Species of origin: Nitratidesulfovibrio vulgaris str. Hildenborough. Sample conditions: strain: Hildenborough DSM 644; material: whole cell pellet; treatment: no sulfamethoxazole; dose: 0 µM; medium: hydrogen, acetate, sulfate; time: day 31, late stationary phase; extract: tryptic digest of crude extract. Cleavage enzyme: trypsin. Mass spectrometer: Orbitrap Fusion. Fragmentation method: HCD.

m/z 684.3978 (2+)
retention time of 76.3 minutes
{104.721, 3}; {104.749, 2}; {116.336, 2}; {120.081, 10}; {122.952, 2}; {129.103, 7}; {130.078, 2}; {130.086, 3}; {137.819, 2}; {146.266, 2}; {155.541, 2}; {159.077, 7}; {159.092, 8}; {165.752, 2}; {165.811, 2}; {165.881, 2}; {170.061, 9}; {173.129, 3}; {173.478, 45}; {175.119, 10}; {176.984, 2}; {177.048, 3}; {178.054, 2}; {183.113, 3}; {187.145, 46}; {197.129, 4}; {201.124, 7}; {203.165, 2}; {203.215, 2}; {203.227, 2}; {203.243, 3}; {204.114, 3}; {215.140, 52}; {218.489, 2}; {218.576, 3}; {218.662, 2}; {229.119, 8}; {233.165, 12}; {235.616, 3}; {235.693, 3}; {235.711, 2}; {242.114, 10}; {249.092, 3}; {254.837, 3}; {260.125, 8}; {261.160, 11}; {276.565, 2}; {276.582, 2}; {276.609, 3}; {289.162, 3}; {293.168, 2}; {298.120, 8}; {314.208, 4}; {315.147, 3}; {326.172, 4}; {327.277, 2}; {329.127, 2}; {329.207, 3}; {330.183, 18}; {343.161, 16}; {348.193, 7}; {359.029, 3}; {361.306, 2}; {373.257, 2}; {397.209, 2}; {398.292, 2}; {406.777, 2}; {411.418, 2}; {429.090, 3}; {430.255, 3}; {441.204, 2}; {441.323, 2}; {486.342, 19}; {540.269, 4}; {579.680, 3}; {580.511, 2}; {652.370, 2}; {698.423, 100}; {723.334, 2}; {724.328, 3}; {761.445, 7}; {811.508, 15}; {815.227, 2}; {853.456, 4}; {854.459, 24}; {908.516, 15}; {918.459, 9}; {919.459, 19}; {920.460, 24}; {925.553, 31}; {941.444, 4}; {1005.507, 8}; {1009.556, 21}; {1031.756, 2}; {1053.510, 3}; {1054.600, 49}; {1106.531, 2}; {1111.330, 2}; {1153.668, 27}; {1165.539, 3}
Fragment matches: {"175.119": "y1", "373.257": "y3", "486.342": "y4", "698.423": "y6", "811.508": "y7", "925.553": "y8", "1054.600": "y9", "1153.668": "y10", "215.140": "b2", "314.208": "b3", "908.516": "y8-NH3", "197.129": "b2-H2O", "540.269": "b5-NH3", "652.370": "b6-H2O", "187.145": "a2", "201.124": "VE-CO internal", "229.119": "VE internal", "326.172": "IPD internal", "343.161": "VEN internal"}
Best hit: TLVENIPDIVVR [high]
Modifications: none | Chemical formula: C61H106N16O19 | Calculated monoisotopic mass: 1366.7820 Da | Cleavages seen: 8 of 11 | Protein: Sensory/regulatory protein RpfC (DVU_2679, Q728C4)